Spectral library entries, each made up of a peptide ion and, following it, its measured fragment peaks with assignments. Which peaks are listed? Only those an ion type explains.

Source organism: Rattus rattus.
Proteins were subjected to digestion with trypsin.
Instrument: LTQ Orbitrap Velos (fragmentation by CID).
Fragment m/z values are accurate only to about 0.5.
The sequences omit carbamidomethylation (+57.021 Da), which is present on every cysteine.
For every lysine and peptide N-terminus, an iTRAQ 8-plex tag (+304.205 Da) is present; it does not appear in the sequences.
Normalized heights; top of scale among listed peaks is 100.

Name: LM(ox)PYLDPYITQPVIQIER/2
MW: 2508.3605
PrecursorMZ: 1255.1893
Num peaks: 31
418.32 9 b1
419.38 1 b1+i
545.36 1 y4
565.34 9 b2
566.25 2 b2+i
658.44 1 y5
825.57 2 b4
854.58 10 y7
855.62 4 y7+i
938.57 4 b5
982.70 4 y8
983.81 1 y8+i
1053.62 35 b6
1054.63 16 b6+i
1083.67 7 y9
1084.65 5 y9+i
1196.79 2 y10
1197.69 1 y10+i
1438.86 2 y12-H2O
1439.85 2 y12-NH3
1440.80 2 y12-NH3+i
1456.82 100 y12
1457.81 89 y12+i
1571.76 9 y13
1572.80 8 y13+i
1655.82 2 b11
1656.86 2 b11+i
1684.94 5 y14
1685.90 2 y14+i
1944.90 19 y16
1945.88 22 y16+i
ID confidence: almost certain, 99%